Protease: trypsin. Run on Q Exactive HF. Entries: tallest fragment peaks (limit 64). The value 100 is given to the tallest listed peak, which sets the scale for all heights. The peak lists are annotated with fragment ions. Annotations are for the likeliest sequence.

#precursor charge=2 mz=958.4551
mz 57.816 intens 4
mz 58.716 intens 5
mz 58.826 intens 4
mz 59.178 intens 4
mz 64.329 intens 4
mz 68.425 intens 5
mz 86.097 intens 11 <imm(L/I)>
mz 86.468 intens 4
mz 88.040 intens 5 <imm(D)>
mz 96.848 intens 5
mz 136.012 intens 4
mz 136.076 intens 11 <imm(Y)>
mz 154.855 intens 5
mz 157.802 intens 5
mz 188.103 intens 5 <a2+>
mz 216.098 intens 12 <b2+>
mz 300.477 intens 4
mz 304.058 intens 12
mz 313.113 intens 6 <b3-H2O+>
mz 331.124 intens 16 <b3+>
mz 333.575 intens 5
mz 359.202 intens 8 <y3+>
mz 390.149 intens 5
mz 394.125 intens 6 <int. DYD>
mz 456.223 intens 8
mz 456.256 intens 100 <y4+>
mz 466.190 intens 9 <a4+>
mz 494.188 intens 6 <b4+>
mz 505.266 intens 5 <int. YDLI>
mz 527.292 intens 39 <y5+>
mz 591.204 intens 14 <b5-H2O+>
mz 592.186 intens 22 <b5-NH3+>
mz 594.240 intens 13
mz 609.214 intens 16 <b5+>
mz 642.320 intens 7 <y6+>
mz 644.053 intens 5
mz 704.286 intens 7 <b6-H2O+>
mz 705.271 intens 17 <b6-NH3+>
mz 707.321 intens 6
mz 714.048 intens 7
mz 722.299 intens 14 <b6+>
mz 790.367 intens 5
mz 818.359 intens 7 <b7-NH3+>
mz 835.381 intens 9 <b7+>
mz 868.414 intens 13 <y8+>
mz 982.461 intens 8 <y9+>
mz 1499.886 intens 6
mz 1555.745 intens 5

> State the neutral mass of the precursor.
(m/z − 1.00728) × 2 = 1914.896 Da.

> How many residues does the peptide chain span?
Peptide length = 17 residues.

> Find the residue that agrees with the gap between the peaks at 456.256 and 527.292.
The two peaks differ by 71.036; this matches alanine (A), residue mass 71.037.

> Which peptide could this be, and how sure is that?
- QSDYDLIVNPEDAPPSR [0.99]

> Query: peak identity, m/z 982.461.
The identity of the m/z 982.461 peak is y9+: the last 9 residues (NPEDAPPSR), charge 1+.

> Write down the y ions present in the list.
y3, y4, y5, y6, y8 and y9.

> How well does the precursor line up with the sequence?
The calculated value is m/z 958.4552, and the resulting error is -0.2 ppm.